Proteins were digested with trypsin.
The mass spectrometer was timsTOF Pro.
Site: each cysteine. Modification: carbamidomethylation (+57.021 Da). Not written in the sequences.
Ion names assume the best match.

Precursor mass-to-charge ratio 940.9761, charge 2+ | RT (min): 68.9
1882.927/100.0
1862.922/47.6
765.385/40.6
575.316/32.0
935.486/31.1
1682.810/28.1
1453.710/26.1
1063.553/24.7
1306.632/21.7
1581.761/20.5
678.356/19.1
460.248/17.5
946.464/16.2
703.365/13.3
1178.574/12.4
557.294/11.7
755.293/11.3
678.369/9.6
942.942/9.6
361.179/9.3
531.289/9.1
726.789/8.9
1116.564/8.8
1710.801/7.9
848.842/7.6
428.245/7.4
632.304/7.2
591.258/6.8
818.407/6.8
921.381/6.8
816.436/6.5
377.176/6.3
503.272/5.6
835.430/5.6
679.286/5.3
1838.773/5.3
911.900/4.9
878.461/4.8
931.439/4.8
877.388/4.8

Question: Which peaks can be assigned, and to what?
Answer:
361.18	y3+
428.25	b4+
460.25	y4+
531.29	y5+
575.32	b5+
678.36	y6+
703.37	b6+
765.39	y7+
818.41	b7+
878.46	y8+
935.49	y9+
946.46	b8+
1063.55	y10+
1116.56	b10+
1178.57	y11+
1306.63	y12+
1453.71	y13+
1581.76	y14+
1682.81	y15+

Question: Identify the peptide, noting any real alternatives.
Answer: VVTQFQDQGLSFAVADR, firm, 99%

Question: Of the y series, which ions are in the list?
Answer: y3, y4, y5, y6, y7, y8, y9, y10, y11, y12, y13, y14 and y15.

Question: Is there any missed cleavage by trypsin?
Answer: No missed sites.

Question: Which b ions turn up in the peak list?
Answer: b4, b5, b6, b7, b8 and b10.